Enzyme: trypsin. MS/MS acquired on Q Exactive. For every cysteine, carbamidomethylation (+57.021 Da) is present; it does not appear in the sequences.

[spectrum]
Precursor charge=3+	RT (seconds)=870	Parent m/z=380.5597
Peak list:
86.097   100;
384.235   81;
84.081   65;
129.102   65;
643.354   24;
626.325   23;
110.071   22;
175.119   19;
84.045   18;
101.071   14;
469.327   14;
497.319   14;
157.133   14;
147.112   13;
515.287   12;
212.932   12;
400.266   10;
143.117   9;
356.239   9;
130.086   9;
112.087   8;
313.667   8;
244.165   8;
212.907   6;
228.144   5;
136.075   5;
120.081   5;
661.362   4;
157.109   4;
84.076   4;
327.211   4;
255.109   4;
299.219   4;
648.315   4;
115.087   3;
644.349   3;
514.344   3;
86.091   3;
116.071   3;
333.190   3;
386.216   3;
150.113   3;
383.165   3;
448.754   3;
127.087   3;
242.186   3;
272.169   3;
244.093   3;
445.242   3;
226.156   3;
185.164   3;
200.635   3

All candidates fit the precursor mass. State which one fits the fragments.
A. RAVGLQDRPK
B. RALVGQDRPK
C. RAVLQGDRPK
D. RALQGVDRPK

Answer: A (RAVGLQDRPK). Matched fragment ions of the b and y series: 11 for A, 9 for B, 8 for C and 7 for D.

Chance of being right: 99%
Annotated peaks: Q-NH3 immonium (84.045) | K-NH3 immonium (84.081) | L/I immonium (86.097) | Q immonium (101.071) | R-NH3 immonium (112.087) | y1-H2O (129.102) | y1-NH3 (130.086) | y1 (147.112) | y3++ (200.635) | y2-H2O (226.156) | b2 (228.144) | int QD (244.093) | y2 (244.165) | a3 (299.219) | y5-NH3++ (313.667) | b3 (327.211) | a4 (356.239) | b4 (384.235) | y3 (400.266) | b8++ (448.754) | a5 (469.327) | b5 (497.319) | y4 (515.287) | y5-NH3 (626.325) | y5 (643.354)